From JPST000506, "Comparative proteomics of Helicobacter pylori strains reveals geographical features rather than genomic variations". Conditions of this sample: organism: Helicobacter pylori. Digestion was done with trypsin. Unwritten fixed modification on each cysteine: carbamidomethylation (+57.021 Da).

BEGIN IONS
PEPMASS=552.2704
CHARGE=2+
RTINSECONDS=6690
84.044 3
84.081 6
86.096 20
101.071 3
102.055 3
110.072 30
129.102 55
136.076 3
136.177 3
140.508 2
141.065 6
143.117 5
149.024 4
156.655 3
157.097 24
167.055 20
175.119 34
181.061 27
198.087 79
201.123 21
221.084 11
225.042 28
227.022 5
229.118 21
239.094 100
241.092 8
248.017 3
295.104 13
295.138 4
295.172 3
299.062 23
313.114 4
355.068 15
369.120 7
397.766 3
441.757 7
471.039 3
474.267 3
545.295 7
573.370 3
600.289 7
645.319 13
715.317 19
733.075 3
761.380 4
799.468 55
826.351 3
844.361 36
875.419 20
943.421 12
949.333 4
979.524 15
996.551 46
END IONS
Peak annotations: 175.119 is y1; 474.267 is y4; 761.380 is y7; 875.419 is y8; 229.118 is b2; 201.123 is a2; 84.044 is E-H2O immonium; 86.096 is L/I immonium; 102.055 is E immonium
Candidate peptides:
  VENSEAALDR: 0.98
Modified residues: none | Molecular formula: C44H74N14O19 | Calculated monoisotopic mass: 1102.5255 Da | Precursor mass error: +0.7 ppm | Backbone bonds with an ion: 4 of 9 | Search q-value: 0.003 | Order not shown by the fragments: V1-E2, S4-A6, A7-D9